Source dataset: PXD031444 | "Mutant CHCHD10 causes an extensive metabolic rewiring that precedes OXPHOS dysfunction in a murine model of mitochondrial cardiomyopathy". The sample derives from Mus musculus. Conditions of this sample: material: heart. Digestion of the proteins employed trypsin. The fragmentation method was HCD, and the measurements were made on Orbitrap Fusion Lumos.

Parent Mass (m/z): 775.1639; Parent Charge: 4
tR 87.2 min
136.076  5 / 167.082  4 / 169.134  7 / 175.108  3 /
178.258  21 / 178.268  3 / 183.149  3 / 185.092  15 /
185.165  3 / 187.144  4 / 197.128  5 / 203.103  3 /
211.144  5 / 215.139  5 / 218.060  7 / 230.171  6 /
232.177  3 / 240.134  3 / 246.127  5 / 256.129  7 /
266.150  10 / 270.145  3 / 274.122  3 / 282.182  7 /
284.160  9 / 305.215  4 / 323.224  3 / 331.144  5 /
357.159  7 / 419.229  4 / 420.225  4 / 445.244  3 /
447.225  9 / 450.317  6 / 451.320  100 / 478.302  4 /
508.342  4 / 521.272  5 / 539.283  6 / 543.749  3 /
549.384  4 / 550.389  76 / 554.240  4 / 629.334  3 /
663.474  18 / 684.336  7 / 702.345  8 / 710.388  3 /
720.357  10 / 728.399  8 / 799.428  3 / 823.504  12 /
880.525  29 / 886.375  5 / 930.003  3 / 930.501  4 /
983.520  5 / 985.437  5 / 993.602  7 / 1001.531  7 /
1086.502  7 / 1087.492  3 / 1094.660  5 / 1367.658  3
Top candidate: TTAPSVYPLAPVC(cam)GGTTGSSVTLGC(cam)LVK(tmtpro), probability 90%
Modified residues: carbamidomethylation on C13, carbamidomethylation on C25 and a TMTpro tag on K28; Elemental formula: C129[13C]7H226N32[15N]2O43S2; Error: +3.4 ppm; Share of listed intensity explained: 77%; Backbone bonds with an ion: 11 of 27; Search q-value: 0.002; Precursor neutral mass: 3096.626 Da
Peak labels: 136.076 -> immonium Y; 169.134 -> internal PV-CO; 175.108 -> a2; 183.149 -> internal PL-CO; 185.092 -> b2-H2O; 187.144 -> internal TL-CO; 197.128 -> internal PV; 203.103 -> b2; 211.144 -> internal PL; 215.139 -> internal TL; 218.060 -> internal C(cam)G; 246.127 -> internal C(cam)L-CO; 256.129 -> b3-H2O; 266.150 -> internal PSV-H2O; 270.145 -> internal TAP; 274.122 -> internal C(cam)L; 282.182 -> internal PLA; 284.160 -> internal PSV; 305.215 -> intact tag; 331.144 -> internal LGC(cam); 357.159 -> internal PVC(cam); 445.244 -> internal YPLA; 447.225 -> internal PSVY; 451.320 -> y1; 478.302 -> internal PLAPV; 539.283 -> b6-H2O; 550.389 -> y2; 663.474 -> y3; 702.345 -> b7-H2O; 720.357 -> b7; 823.504 -> y4; 880.525 -> y5; 930.501 -> b9; 983.520 -> b10-H2O; 993.602 -> y6; 1001.531 -> b10; 1094.660 -> y7